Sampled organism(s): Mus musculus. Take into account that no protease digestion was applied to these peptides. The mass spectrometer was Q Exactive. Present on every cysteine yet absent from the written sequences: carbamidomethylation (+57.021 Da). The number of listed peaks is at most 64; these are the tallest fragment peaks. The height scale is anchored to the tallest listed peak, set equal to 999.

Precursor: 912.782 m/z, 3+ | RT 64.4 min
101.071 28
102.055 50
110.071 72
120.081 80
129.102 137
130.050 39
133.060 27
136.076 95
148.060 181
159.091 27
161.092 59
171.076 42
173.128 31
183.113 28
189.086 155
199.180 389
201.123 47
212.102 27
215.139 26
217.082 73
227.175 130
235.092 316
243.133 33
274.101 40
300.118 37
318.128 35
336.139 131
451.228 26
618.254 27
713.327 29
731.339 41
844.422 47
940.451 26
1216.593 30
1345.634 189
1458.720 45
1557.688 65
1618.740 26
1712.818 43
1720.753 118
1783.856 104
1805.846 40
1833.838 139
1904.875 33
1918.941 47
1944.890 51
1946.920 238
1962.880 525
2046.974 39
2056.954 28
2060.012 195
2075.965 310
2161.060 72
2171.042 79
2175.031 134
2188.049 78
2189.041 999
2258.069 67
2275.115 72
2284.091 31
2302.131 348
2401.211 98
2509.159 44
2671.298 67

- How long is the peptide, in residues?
  Residue count: 24.

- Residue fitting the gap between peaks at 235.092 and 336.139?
  Difference 101.047, in line with threonine (T) (residue mass 101.048).

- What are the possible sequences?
  1. IIGGTECIPHSRPYMAYLEIVTSE, 0.99

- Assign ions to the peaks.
  b19 2189.04, a2 199.18, b20 2302.13, y2 235.09, b17 1946.92, b18 2060.01, y1 148.06, internal-TS 189.09, y3 336.14, b2 227.18, b16 1783.86, b21 2401.21, Y immonium 136.08, b19-H2O 2171.04, y2-H2O 217.08, H immonium 110.07, a19 2161.06, internal-TS-CO 161.09, E immonium 102.06, b8 844.42, internal-VT 201.12, b15 1712.82, internal-TS-H2O 171.08, b7 731.34, y1-H2O 130.05, y3-H2O 318.13, internal-LE 243.13, internal-VT-CO 173.13, b7-H2O 713.33, internal-VT-H2O 183.11, internal-LE-CO 215.14

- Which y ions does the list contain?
  y1, y2 and y3.

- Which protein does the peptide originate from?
  Chymase (Cma1, P21844), residues 22 to 45.